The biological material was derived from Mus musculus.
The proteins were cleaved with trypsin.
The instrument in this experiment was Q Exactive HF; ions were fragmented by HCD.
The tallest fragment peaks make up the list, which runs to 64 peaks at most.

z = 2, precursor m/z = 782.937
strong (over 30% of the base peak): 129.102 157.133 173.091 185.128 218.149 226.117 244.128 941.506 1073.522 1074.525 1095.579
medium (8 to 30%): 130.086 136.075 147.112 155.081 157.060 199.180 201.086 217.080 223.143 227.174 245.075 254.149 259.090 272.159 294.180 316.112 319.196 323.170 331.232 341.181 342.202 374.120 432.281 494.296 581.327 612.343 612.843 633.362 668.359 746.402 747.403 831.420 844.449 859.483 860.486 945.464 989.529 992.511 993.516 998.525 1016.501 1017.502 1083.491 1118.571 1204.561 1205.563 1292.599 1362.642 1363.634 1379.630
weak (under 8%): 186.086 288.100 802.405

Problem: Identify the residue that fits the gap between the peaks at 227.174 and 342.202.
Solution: The match is aspartate (D): gap 115.028, residue mass 115.027.

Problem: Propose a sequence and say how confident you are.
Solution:
#1 ILDKPGPPGGPIEFK (0.99)

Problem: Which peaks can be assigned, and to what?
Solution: y1 +K at 147.112, y2 +F at 294.180, y5 +PIE at 633.362, y7 +GG at 747.403, y8 +P at 844.449, y9 +P at 941.506, y10 +G at 998.525, y11 +P at 1095.579, y12^2 +K at 612.343, b2 +IL at 227.174, b3 +D at 342.202, y1-18 at 129.102, y1-17 at 130.086, a2 at 199.180, int DKP at 341.181, y12^2+i at 612.843

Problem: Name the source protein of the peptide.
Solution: Titin (Ttn, A2ASS6), residues 28751 to 28765.